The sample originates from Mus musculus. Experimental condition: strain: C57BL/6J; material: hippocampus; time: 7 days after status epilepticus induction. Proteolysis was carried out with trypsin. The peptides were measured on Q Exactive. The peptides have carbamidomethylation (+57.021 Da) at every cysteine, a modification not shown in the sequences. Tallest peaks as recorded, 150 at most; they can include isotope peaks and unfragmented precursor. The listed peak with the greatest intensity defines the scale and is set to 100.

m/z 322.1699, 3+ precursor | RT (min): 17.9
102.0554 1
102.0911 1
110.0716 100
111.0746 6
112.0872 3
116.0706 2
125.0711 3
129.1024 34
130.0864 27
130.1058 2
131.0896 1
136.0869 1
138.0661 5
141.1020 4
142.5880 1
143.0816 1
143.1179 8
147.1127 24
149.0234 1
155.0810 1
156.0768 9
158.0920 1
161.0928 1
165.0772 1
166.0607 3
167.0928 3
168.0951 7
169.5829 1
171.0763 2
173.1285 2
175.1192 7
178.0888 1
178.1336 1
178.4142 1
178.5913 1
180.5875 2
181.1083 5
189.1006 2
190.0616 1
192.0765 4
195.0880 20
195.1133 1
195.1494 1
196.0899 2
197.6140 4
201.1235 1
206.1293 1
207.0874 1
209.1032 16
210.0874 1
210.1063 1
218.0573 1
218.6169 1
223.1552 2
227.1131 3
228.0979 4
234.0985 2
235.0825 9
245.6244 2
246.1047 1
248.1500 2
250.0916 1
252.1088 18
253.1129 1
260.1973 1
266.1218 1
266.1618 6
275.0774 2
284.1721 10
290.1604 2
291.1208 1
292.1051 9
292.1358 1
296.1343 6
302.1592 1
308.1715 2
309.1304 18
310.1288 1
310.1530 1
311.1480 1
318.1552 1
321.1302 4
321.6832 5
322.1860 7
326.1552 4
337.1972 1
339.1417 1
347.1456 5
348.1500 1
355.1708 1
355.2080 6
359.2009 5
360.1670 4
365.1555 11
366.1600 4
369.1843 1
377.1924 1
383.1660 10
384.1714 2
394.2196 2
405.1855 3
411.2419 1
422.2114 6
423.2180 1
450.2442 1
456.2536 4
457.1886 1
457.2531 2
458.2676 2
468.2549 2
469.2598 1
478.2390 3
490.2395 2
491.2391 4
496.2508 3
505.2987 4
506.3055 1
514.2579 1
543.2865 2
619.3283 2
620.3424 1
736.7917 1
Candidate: NHGISTAHK (confident)
Molecular formula: C40H65N15O13
Precursor error: -0.8 ppm
Cleavages seen: 7 of 8
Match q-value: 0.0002
Precursor neutral mass: 963.488 Da
Residues whose order the peaks leave open: N1-H2
Ions assigned: Imm-H = 110.0716; Imm-H iso1 = 111.0746; y1-H2O = 129.1024; y1-NH3 = 130.0864; y1-H2O iso1 = 130.1058; y1-NH3 iso1 = 131.0896; y2^2+ = 142.5880; y1 = 147.1127; int. HG-CO = 167.0928; int. IS-CO = 173.1285; int. AH-CO = 181.1083; int. HG = 195.0880; int. HG iso1 = 196.0899; int. IS = 201.1235; int. AH = 209.1032; int. AH iso1 = 210.1063; b2-H2O = 234.0985; b2-NH3 = 235.0825; b2 = 252.1088; b2 iso1 = 253.1129; y2-H2O = 266.1618; y2 = 284.1721; b3-H2O = 291.1208; b3-NH3 = 292.1051; int. HGI = 308.1715; b3 = 309.1304; int. TAH = 310.1530; y3-H2O = 337.1972; y3 = 355.2080; a4 = 394.2196; b4-NH3 = 405.1855; b4 = 422.2114; b4 iso1 = 423.2180; y4 = 456.2536; y4 iso1 = 457.2531; b5-H2O = 491.2391; y5 = 543.2865